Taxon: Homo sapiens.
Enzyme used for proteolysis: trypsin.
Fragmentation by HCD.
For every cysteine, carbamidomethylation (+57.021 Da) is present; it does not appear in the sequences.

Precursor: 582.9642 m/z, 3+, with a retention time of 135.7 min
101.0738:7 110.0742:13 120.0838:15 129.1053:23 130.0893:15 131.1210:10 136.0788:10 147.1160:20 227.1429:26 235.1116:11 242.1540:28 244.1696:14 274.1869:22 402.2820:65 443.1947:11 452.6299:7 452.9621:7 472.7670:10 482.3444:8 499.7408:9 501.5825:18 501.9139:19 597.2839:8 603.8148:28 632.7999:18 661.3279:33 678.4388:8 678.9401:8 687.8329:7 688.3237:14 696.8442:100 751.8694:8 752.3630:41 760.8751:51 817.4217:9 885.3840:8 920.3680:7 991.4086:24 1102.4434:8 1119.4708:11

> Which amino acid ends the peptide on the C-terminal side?
Lysine, i.e. K.

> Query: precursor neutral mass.
With 1.00728 as the proton mass, (m/z − 1.00728) × 3 = 1745.871 Da.

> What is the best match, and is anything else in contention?
(+42.01)-ALQADFDRAAEDVRK
Confidence: near certain

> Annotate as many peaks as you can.
402.2820 [y3], 472.7670 [y8^2+], 603.8148 [y10^2+], 661.3279 [y11^2+], 696.8442 [y12^2+], 760.8751 [y13^2+], 817.4217 [y14^2+], 688.3237 [b6], 751.8694 [y13-18^2+], 752.3630 [y13-17^2+]

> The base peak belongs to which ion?
The peak at m/z 696.8442 belongs to y12^2+, i.e. the last 12 residues (ADFDRAAEDVRK), charge 2+.

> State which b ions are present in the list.
b6.

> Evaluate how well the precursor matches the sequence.
Calculated m/z: 582.9638; error: +0.6 ppm.